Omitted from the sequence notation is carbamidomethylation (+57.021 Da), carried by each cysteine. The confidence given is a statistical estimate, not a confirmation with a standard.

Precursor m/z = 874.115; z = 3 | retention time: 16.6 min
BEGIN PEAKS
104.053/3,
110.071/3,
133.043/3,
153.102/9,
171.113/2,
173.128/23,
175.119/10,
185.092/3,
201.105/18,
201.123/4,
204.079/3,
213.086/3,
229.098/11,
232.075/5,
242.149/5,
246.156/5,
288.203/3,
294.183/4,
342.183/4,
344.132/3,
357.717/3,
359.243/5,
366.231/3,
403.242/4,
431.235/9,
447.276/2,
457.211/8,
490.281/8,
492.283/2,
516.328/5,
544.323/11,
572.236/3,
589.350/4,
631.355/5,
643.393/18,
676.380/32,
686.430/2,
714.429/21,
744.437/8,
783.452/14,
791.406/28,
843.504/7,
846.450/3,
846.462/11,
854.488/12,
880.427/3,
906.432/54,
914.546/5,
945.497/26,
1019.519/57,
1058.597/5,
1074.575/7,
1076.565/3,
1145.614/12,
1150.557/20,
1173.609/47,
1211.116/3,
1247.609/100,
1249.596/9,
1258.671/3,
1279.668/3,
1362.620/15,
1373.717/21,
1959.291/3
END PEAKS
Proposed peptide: SLPPVHIVACALDPMLDDSVMLAR
P(correct): 99%
Modified residues: only the fixed ones; Calculated mass: 2619.3223 Da; Cleavages seen: 18 of 23
Matched peaks: 175.119 [y1]; 246.156 [y2]; 359.243 [y3]; 490.281 [y4]; 589.350 [y5]; 676.380 [y6]; 791.406 [y7]; 906.432 [y8]; 1019.519 [y9]; 1150.557 [y10]; 1247.609 [y11]; 201.123 [b2]; 631.355 [b6]; 744.437 [b7]; 843.504 [b8]; 914.546 [b9]; 1074.575 [b10]; 1145.614 [b11]; 1373.717 [b13]; 173.128 [a2]; 171.113 [internal-VA]; 185.092 [internal-DP-28]; 201.105 [internal-PM-28]; 204.079 [internal-AC-28]; 213.086 [internal-DP]; 229.098 [internal-PM]; 232.075 [internal-AC]; 294.183 [internal-PPV]; 342.183 [internal-PML]; 457.211 [internal-LDPM]; 544.323 [internal-PPVHI]; 572.236 [internal-PMLDD]; 643.393 [internal-PPVHIV]; 104.053 [immonium M]; 110.071 [immonium H]; 133.043 [immonium C(cam)]

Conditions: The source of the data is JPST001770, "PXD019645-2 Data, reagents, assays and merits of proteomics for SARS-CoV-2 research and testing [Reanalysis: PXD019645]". Protease: trypsin. Instrument | Orbitrap Fusion Lumos.